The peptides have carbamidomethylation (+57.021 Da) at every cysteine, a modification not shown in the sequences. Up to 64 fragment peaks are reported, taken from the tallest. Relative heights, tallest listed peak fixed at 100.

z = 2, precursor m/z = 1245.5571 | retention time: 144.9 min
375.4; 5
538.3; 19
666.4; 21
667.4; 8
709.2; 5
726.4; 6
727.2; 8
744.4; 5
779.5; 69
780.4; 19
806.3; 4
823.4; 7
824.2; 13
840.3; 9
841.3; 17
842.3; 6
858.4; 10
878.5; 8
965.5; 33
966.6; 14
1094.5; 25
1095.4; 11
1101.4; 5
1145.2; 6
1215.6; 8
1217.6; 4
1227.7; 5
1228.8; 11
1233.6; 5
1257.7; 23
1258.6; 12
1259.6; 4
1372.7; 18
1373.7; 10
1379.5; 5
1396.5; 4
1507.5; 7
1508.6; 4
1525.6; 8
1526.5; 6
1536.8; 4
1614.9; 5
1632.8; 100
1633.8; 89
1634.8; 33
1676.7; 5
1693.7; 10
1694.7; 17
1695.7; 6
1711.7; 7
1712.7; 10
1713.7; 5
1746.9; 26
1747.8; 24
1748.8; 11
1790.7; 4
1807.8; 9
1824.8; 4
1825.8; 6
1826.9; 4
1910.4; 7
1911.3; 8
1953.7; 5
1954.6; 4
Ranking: {"SNTYDYNPYDYESVLQYSLR": "confident"}
Calculated mass: 2489.1023 Da | Error: -1.1 ppm | Share of listed intensity explained: 80% | Cleavages seen: 12 of 19 | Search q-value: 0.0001 | Observed mass: 2489.100 Da | Stretches of unproven order: S1-N2, T3-Y6, P8-Y9, S18-R20
Annotated peaks: y_3+ at 375.4 | y_4+ at 538.3 | y_5+ at 666.4 | y_5+ iso1 at 667.4 | b_6-H2O+ at 726.4 | b_6-NH3+ at 727.2 | b_6+ at 744.4 | y_6+ at 779.5 | y_6+ iso1 at 780.4 | b_7-H2O+ at 840.3 | b_7-NH3+ at 841.3 | b_7-NH3+ iso1 at 842.3 | b_7+ at 858.4 | y_7+ at 878.5 | y_8+ at 965.5 | y_8+ iso1 at 966.6 | y_9+ or y_17++ at 1094.5 | b_9-NH3+ at 1101.4 | y_18++ at 1145.2 | b_10-H2O+ at 1215.6 | b_10+ at 1233.6 | y_10+ at 1257.7 | y_10+ iso1 at 1258.6 | y_11+ at 1372.7 | y_11+ iso1 at 1373.7 | b_11-NH3+ at 1379.5 | b_11+ at 1396.5 | b_12-H2O+ at 1507.5 | b_12+ at 1525.6 | b_12+ iso1 at 1526.5 | y_13-H2O+ at 1614.9 | y_13+ at 1632.8 | y_13+ iso1 at 1633.8 | b_14-H2O+ at 1693.7 | b_14-NH3+ at 1694.7 | b_14-NH3+ iso1 at 1695.7 | b_14+ at 1711.7 | y_14+ at 1746.9 | y_14+ iso1 at 1747.8 | b_15-NH3+ at 1807.8 | b_15+ at 1824.8

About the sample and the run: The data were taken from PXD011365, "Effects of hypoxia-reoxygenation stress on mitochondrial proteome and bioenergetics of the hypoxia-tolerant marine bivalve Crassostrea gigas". The sample comes from Magallana gigas. Conditions of this sample: material: gill mitochondria; extract: phosphoprotein-enriched mitochondrial proteins. Protein digestion was performed with trypsin. MS2 fragmentation method: CID. Low-resolution MS/MS; allow 0.5 m/z on fragment masses.